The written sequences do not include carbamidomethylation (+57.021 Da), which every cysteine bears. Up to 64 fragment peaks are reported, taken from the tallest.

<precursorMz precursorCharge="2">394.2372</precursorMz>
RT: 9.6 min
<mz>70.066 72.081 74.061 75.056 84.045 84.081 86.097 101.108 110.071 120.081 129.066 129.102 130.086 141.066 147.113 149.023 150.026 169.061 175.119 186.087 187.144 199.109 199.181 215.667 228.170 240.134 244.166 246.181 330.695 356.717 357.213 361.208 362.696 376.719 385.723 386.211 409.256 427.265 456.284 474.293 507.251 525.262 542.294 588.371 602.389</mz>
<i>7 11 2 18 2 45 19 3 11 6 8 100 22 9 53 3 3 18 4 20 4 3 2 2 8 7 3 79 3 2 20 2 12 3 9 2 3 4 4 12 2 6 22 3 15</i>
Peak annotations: [(147.113, "y1+"), (246.181, "y2+"), (361.208, "y3+"), (474.293, "y4+"), (602.389, "y5+"), (186.087, "b2+"), (427.265, "b4+"), (542.294, "b5+"), (129.102, "y1-H2O+"), (130.086, "y1-NH3+"), (228.170, "y2-H2O+"), (456.284, "y4-H2O+"), (356.717, "y6-H2O++"), (357.213, "y6-NH3++"), (169.061, "b2-NH3+"), (409.256, "b4-H2O+"), (525.262, "b5-NH3+"), (385.723, "prec-NH3++"), (72.081, "immonium V"), (84.045, "immonium Q-NH3"), (84.081, "immonium K-NH3"), (86.097, "immonium L/I"), (101.108, "immonium K")]
Peptide candidates:
1. GQKLDVK (firm, 99%)
Formula: C34H62N10O11
Monoisotopic mass: 786.4600 Da
Explained intensity: 81%
Backbone bonds with an ion: 5 of 6
Protein match: Apolipophorins (100120378, A0A7M7G5E8)
Location: 2283-2289
Organism: Nasonia vitripennis

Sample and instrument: The sample was taken from Nasonia vitripennis. Digestion protease: trypsin. Acquisition was done on Q Exactive HF.